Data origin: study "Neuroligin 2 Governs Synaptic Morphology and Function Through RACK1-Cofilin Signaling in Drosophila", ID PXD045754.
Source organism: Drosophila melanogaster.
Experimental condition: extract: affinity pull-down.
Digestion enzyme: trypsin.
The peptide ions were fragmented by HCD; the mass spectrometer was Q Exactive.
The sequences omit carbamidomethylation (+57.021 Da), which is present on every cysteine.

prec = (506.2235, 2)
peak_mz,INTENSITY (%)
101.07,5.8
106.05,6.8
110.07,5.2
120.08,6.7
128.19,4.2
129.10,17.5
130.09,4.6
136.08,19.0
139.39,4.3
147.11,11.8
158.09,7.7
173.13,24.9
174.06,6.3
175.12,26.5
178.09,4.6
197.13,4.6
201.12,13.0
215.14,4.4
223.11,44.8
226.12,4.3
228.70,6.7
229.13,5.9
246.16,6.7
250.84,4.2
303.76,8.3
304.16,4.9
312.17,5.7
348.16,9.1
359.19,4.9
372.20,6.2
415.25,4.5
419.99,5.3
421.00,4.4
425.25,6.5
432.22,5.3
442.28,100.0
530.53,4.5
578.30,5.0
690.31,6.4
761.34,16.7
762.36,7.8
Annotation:
175.12 y1
304.16 y2
432.22 y3
690.31 y5
761.34 y6
158.09 y1-NH3
223.11 a2
101.07 immonium Q
136.08 immonium Y
Proposed peptides: {"SYAEEQER": 0.98}
PTMs: none; Formula: C41H62N12O18; Theoretical neutral mass: 1010.4305 Da; Precursor error: +1.9 ppm; Backbone bonds with an ion: 5 of 7; Precursor neutral mass: 1010.432 Da; Residues whose order the peaks leave open: S1-Y2